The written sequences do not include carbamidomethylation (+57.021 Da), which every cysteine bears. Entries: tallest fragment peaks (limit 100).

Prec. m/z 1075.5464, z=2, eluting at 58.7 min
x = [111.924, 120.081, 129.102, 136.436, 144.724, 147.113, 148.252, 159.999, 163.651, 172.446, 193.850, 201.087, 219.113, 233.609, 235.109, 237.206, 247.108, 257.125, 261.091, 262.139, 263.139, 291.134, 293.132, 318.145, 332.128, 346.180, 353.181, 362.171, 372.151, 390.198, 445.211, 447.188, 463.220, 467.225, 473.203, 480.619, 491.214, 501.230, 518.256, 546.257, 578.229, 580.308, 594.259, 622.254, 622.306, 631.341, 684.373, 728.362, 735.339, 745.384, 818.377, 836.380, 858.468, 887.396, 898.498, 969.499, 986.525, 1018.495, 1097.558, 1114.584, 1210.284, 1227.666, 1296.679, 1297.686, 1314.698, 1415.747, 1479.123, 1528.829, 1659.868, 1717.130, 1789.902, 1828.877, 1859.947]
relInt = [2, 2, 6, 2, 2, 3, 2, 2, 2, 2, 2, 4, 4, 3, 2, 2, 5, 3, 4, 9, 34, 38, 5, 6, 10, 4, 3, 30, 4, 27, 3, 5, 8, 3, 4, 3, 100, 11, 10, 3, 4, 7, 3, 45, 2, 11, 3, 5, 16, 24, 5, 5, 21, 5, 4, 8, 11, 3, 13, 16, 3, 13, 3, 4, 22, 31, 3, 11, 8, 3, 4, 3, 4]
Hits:
#1 [+26.0157]-TYAEMLTSLQQLNLQGADK (prob. 85%)
#2 something unlisted (prob. 15%)
Precursor mass error: +2.7 ppm | Share of listed intensity explained: 85% | Backbone bonds with an ion: 16 of 18
Peak labels: 491.214 b(4), 622.254 b(5), 291.134 b(2), 263.139 a(2), 1415.747 y(13), 362.171 b(3), 390.198 y(4), 745.384 y(7), 1314.698 y(12), 858.468 y(8), 735.339 b(6), 1114.584 y(10), 1227.666 y(11), 1097.558 y(10)-NH3, 1528.829 y(14), 986.525 y(9), 501.230 y(5)-NH3, 631.341 y(6), 518.256 y(5), 332.128 internal AEM, 262.139 y(2), 969.499 y(9)-NH3, 463.220 a(4), 1659.868 y(15), 129.102 y(1)-H2O, 836.380 b(7), 818.377 b(7)-H2O, 728.362 y(7)-NH3, 346.180 internal MLT, 1859.947 y(17), 1297.686 y(12)-NH3, 261.091 internal EM, 201.087 internal AE, 473.203 b(4)-H2O, 372.151 internal QGAD, 445.211 internal AEML, 1018.495 b(9)-H2O, 594.259 a(5), 1296.679 y(12)-H2O, 257.125 internal QQ, 147.113 y(1), 235.109 internal YA

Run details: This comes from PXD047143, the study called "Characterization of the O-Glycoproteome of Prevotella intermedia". Taxonomy: Prevotella intermedia ATCC 25611 = DSM 20706. The sample: strain: ATCC 25611. Cleaved with trypsin. The mass spectrometer used for acquisition was Orbitrap Fusion Lumos.